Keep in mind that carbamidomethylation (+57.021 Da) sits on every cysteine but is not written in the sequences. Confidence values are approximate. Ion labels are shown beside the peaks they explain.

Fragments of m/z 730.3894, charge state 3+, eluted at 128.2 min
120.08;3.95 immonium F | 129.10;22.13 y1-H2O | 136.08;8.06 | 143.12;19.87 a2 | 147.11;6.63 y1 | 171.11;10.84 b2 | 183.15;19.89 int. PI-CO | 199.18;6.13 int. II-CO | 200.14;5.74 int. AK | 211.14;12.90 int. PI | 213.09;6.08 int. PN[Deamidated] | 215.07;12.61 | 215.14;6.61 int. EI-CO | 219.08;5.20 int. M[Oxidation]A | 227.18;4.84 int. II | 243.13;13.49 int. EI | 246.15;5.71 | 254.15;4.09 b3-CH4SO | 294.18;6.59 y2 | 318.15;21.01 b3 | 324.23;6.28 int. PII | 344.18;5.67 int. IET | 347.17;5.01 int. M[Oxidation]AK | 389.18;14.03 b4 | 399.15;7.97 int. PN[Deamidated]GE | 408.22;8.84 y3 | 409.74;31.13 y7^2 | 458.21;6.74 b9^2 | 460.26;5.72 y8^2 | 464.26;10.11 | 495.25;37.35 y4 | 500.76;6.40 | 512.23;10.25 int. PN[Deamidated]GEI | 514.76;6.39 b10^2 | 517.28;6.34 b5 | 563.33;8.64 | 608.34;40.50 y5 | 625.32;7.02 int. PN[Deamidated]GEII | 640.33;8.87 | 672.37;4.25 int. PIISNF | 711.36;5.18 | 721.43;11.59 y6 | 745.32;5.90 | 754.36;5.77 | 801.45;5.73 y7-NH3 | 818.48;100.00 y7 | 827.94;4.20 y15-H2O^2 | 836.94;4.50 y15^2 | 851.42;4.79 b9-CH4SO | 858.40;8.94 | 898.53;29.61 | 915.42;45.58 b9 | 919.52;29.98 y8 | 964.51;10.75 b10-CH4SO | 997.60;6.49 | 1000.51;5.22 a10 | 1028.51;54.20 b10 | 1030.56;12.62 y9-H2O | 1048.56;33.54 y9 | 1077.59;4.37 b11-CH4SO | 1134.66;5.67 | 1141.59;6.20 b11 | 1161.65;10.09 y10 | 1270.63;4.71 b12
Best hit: GLM[Oxidation]AKPN[Deamidated]GEIIETPIISNFK
Match probability: 0.95
Other possibilities: n/a
Mods: oxidation on M3 and deamidation on N7 | Formula: C98H161N23O31S | Calculated monoisotopic mass: 2188.1450 Da | Mass error: +0.6 ppm | Explained intensity: 85% | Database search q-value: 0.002 | Order not shown by the fragments: G1-L2, P6-E9

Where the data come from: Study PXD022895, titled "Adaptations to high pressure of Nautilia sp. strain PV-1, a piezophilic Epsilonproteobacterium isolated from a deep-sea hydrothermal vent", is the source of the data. Sample organism: Nautilia sp. PV-1. Conditions of this sample: strain: PV-1; material: cells; genome: NZ_CP026530. Protease: trypsin. The instrument in this experiment was Q Exactive HF.